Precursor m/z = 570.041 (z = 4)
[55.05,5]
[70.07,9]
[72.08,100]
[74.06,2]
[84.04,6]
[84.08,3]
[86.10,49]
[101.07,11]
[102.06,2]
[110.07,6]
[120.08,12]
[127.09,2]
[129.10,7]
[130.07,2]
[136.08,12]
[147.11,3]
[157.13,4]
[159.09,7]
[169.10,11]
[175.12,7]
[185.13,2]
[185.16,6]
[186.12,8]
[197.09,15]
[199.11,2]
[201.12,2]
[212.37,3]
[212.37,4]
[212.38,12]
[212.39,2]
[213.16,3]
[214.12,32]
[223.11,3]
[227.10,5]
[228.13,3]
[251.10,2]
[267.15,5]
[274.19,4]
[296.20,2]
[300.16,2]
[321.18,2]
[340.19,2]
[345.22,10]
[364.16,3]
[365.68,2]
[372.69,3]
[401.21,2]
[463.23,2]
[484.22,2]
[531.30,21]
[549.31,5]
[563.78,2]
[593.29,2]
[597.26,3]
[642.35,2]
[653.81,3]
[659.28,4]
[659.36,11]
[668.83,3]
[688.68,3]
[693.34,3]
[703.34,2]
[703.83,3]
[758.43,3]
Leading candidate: VNPEHVTDKC(cam)PEIVQWAVR
Reliability: 0.99
Other candidates: none
PTMs: carbamidomethylation on C10
Calculated mass: 2276.1372 Da
Matched intensity: 73%
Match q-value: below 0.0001
Species: Cryptococcus neoformans
Neutral mass: 2276.135 Da
Identified fragments:
72.08: imm. V
86.10: imm. L/I
214.12: b2
531.30: y4
197.09: b2-17
659.36: y5
101.07: imm. Q
345.22: y3
70.07: imm. P
186.12: a2
159.09: imm. W
175.12: y1
84.04: imm. E-18
110.07: imm. H
185.16: int. IV-28
227.10: int. PE
549.31: y9^2
274.19: y2
758.43: y6
688.68: y17^3
228.13: int. VQ
84.08: imm. K-17
364.16: int. PEH
703.83: b12^2
213.16: int. IV
463.23: int. PEHV
74.06: imm. T
102.06: imm. E
199.11: int. PE-28
201.12: int. VT
340.19: int. PEI

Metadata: Sample from Cryptococcus neoformans VNI. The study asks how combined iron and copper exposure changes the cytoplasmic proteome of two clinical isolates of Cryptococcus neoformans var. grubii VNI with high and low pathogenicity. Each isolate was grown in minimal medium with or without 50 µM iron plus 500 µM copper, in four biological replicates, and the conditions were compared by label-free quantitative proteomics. The sample: strain: clinical isolate 2807 (VNI); material: cytoplasmic protein extract of yeast cells; medium: minimal medium. The peptides come from proteins digested with trypsin. What were the spectra measured on? Q Exactive HF.